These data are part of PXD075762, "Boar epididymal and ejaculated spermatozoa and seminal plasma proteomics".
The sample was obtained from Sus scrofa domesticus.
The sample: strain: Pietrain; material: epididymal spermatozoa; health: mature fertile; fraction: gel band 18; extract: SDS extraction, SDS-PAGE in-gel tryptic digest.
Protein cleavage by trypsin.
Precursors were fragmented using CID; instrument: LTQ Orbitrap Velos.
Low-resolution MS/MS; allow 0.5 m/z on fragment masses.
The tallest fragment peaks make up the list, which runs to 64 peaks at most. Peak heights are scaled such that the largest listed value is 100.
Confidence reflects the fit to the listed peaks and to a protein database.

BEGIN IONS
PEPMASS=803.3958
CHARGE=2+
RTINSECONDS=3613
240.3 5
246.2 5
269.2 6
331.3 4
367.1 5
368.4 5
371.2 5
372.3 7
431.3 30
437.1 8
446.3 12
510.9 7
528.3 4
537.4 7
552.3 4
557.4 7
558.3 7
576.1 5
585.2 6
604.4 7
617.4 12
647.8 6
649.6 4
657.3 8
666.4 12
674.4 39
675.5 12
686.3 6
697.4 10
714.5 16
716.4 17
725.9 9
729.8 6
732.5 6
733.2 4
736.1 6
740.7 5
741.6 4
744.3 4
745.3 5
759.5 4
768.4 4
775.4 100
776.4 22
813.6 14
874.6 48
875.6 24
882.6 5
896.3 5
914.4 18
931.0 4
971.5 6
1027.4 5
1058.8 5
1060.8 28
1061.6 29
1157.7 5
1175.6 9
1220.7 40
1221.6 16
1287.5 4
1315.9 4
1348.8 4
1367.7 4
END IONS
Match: VGTQC(+57.02)WVTGWGQVK
Estimated confidence: very strong
Error: +0.1 ppm; Bonds covered: 9 of 13; Neutral mass: 1604.777 Da; Order not fixed by the main ion series: V1-T3, G11-Q12, V13-K14
Assigned peaks: y2 = 246.2, y4 = 431.3, y5 = 617.4, y6 = 674.4, y7 = 775.4, y8 = 874.6, y9 = 1060.8, y10 = 1220.7, y11 = 1348.8, b6 = 732.5, b10 = 1175.6, y6-NH3 = 657.3, y12-H2O²⁺ = 716.4, b3-H2O = 240.3, b5-H2O = 528.3, b6-H2O = 714.5, b8-H2O = 914.4, b9-H2O = 971.5, b10-H2O = 1157.7, y6 isotope = 675.5, y7 isotope = 776.4, y8 isotope = 875.6, y10 isotope = 1221.6